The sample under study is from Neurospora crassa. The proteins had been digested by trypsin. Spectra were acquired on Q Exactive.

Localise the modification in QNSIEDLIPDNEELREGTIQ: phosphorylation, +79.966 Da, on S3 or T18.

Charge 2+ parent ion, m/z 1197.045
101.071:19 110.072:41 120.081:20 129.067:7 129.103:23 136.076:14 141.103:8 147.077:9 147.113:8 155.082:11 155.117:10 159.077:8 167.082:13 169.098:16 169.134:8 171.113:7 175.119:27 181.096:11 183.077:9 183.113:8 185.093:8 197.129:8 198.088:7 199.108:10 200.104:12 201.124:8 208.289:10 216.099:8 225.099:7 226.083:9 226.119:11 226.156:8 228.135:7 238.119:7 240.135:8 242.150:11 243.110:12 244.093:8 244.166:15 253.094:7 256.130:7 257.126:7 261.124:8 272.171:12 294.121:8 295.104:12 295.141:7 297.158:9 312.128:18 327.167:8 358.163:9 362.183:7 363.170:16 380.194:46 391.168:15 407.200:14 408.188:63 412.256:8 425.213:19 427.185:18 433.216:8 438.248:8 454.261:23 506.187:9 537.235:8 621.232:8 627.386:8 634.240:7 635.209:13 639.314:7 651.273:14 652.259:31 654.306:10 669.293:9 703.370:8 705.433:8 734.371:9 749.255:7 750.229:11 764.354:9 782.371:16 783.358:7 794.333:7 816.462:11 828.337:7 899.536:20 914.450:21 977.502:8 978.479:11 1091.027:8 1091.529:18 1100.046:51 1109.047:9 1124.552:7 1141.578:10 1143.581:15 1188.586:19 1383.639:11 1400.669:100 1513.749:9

Compatible with y7 at 816.462, y10 at 1188.586 and y12 at 1400.669: S3. Not compatible: T18. Assigned site S3: QNS[Phospho]IEDLIPDNEELREGTIQ.

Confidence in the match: almost certain
Peaks accounted for: y12 1400.669, b4-H3PO4 425.213, a1 101.071, y10 1188.586, b3-H3PO4 312.128, b7-H3PO4 782.371, b5-NH3 635.209, b2 243.110, y12-NH3 1383.639, b6-NH3 750.229, y7 816.462, y2-H2O 242.150, y1 147.077, y13 1513.749, b6-H3PO4 669.293, b2-NH3 226.083, IED internal 358.163, y6 703.370, b2-H2O 225.099, b6-H2O 749.255, y1-H2O 129.067